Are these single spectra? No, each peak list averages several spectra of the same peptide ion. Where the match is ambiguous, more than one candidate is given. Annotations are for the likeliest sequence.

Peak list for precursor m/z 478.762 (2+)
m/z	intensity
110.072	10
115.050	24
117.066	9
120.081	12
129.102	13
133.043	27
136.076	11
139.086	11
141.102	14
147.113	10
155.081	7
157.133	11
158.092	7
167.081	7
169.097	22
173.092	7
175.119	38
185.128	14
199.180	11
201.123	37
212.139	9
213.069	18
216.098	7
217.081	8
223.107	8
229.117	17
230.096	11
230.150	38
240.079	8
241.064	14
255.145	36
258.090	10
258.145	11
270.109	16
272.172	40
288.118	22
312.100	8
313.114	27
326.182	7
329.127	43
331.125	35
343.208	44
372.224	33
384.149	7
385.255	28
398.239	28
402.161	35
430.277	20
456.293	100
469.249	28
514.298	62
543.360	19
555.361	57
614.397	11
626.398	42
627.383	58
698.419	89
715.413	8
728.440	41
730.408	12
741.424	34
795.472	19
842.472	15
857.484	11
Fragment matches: y1 = 175.119, y2 = 272.172, y3 = 343.208, y4 = 456.293, y5 = 555.361, y6 = 626.398, y7 = 741.424, y8 = 842.472, b1 = 115.050, b2 = 216.098, b3 = 331.125, b4 = 402.161, y1-NH3 = 158.092, y2-NH3 = 255.145, y3-NH3 = 326.182, b3-H2O = 313.114, b4-H2O = 384.149, int TDA-H2O = 270.109, int TDA = 288.118
Proposed peptides:
#1 (+43.01)-ATDAVIAPR - 0.99
Modifications: carbamylation on the N-terminus | Intensity explained: 40% | Bond coverage: 8 of 8 | Order taken from the database: none

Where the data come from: The sample was obtained from Escherichia coli. Acquired with HCD fragmentation.